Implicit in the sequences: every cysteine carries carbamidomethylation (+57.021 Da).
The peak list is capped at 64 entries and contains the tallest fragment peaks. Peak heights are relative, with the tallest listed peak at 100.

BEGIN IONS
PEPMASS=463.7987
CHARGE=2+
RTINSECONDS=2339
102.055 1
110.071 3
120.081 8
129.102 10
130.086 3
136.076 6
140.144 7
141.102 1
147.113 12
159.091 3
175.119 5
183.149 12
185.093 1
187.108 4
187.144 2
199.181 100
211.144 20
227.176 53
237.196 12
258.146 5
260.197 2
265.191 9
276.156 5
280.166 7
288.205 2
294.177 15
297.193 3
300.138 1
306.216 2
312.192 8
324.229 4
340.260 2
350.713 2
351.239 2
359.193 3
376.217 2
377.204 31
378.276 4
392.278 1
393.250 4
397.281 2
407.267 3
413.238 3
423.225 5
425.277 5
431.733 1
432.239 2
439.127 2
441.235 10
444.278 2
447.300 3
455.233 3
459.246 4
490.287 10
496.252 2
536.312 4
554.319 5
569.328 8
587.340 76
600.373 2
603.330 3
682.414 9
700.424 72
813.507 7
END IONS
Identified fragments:
y1 +K: 147.113
y2 +E: 276.156
y3 +T: 377.204
y4 +L: 490.287
y5 +P: 587.340
y5²⁺: 294.177
y6 +L: 700.424
y6²⁺: 350.713
y7 +I: 813.507
b2 +LI: 227.176
b3 +L: 340.260
y1-H2O: 129.102
y1-NH3: 130.086
y2-H2O: 258.146
y3-H2O: 359.193
y5-H2O: 569.328
y6-H2O: 682.414
a2: 199.181
int. LP-CO: 183.149
int. LP: 211.144
int. PLT: 312.192
int. ILP: 324.229
int. LPLT: 425.277
int. PLTE: 441.235
imm. E: 102.055
Match: LILPLTEK
Estimated probability: 99%
Modifications: none | Calculated monoisotopic mass: 925.5848 Da | Mass error: -2.1 ppm | Share of listed intensity explained: 78% | Backbone bonds with an ion: 7 of 7 | Source protein: N-alpha-acetyltransferase 30 (MAK3, Q03503) | Position in protein: 154-161 | Precursor neutral mass: 925.583 Da | Order not shown by the fragments: none

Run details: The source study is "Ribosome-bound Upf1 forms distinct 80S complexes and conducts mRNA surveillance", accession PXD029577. The material is from Saccharomyces cerevisiae. The sample: method: Orbitrap Fusion Lumos, C-terminal FLAG tag dataset. Proteins were proteolysed with trypsin.